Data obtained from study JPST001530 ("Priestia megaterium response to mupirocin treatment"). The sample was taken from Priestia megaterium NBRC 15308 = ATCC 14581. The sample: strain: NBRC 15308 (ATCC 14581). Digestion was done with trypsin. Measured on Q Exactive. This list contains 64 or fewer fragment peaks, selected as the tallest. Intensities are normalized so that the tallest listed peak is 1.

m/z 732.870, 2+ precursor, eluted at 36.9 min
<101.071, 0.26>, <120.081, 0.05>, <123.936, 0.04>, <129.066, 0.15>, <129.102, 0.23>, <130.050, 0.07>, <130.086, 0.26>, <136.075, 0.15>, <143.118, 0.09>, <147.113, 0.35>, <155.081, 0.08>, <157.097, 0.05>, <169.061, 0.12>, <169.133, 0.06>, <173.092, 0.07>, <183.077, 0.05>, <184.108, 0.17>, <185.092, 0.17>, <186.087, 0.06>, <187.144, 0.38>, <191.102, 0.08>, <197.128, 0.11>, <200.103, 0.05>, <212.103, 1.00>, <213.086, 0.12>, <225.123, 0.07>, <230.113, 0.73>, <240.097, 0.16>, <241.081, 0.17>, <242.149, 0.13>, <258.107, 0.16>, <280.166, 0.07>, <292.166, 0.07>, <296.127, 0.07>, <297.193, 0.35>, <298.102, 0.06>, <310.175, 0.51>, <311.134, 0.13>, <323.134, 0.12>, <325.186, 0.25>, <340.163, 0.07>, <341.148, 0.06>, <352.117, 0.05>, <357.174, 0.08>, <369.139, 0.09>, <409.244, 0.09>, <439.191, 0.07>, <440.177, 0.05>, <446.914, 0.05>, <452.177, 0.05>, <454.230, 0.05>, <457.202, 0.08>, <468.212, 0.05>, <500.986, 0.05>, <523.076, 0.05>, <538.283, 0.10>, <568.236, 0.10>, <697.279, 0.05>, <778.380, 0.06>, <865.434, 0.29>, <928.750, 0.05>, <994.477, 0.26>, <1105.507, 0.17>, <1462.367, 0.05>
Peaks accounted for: 147.113 y1, 310.175 y2, 409.244 y3, 538.283 y4, 865.434 y7, 994.477 y8, 129.066 b2, 230.113 b3, 129.102 y1-H2O, 130.086 y1-NH3, 292.166 y2-H2O, 1105.507 y9-NH3, 212.103 b3-H2O, 325.186 b4-H2O, 454.230 b5-NH3, 101.071 a2, 155.081 internal AT-H2O, 173.092 internal AT, 200.103 internal AQ, 240.097 internal QE-H2O, 242.149 internal LQ, 258.107 internal QE, 357.174 internal QEV, 457.202 internal QEAQ, 136.075 Imm-Y
Top candidate: GATLQEAQQEVYK, confident, 99%
Modified residues: none; Formula: C63H101N17O23; Theoretical neutral mass: 1463.7256 Da; Explained intensity: 62%; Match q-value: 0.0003; Precursor neutral mass: 1463.725 Da; Residues the ladder does not order: G1-A2, L4-Q5, A7-Q9